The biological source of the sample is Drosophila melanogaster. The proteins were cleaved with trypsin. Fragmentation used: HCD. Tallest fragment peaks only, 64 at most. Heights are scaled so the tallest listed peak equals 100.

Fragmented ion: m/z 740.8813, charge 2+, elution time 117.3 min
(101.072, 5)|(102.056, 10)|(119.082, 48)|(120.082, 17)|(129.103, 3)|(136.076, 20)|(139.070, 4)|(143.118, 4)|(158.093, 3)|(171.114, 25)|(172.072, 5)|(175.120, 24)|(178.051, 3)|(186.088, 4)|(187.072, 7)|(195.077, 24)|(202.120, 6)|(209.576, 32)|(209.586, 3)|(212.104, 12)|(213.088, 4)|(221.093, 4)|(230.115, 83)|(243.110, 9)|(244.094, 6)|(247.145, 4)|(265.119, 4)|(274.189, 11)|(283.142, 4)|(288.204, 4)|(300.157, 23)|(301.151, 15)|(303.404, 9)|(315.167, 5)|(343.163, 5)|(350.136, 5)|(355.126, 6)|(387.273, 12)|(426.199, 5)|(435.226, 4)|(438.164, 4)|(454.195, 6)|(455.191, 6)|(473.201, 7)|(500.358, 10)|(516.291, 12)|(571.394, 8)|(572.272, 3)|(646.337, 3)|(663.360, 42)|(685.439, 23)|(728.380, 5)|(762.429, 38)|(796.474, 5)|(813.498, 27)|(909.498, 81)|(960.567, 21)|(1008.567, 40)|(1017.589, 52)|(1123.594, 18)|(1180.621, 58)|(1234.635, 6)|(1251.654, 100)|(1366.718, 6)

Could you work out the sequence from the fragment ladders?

Converting the precursor at m/z 740.8813 (2+) to neutral mass gives 1479.748 Da.

y ions, from the C-terminus, starting at water plus a proton (19.018):
y1 175.120: +156.102 = R
y2 288.204: +113.084 = L/I
y4 516.291: +228.087 = perhaps M + P, or N + N (order unknown)
y5 663.360: +147.069 = F
y6 762.429: +99.069 = V
y7 909.498: +147.069 = F
y8 1008.567: +99.069 = V
y9 1123.594: +115.027 = D
y10 1180.621: +57.027 = G
y11 1251.654: +71.033 = A
From the last y ion up to MH+: 229.10 = perhaps Q + T (order unknown)

b series, N-terminal end first, starting from the mass of a proton (1.007):
b2 230.115: +229.108 = perhaps Q + T (order unknown)
b3 301.151: +71.036 = A
b5 473.201: +172.050 = perhaps D + G (order unknown)
b6 572.272: +99.071 = V

Result: <gap 229.108>AGDVFVF<gap 228.087>LR, incomplete where a mass is shown. Read L as L or I.

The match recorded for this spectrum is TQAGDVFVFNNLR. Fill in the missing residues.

TQ accounts for the 229.108 gap (calc. 229.106).
NN accounts for the 228.087 gap (calc. 228.086).
Its calculated mass is 1479.747 Da, and the precursor gives 1479.748.

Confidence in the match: confident
Peaks accounted for:
- 101.072: immonium Q
- 120.082: immonium F
- 158.093: y1-NH3
- 175.120: y1
- 202.120: a2
- 212.104: b2-H2O
- 213.088: b2-NH3
- 230.115: b2
- 244.094: int. AGD
- 247.145: int. VF
- 283.142: b3-H2O
- 288.204: y2
- 301.151: b3
- 343.163: int. AGDV
- 455.191: b5-H2O
- 473.201: b5
- 516.291: y4
- 572.272: b6
- 646.337: y5-NH3
- 663.360: y5
- 762.429: y6
- 909.498: y7
- 1008.567: y8
- 1123.594: y9
- 1180.621: y10
- 1234.635: y11-NH3
- 1251.654: y11
Probably mixed in: LGEYGFQNALIVR (2+, m/z 740.41): b2 171.114, y2 274.189, b3 300.157, y3 387.273, y4 500.358, y5 571.394, y6 685.439, y7 813.498, y8 960.567, y9 1017.589, y12 1366.718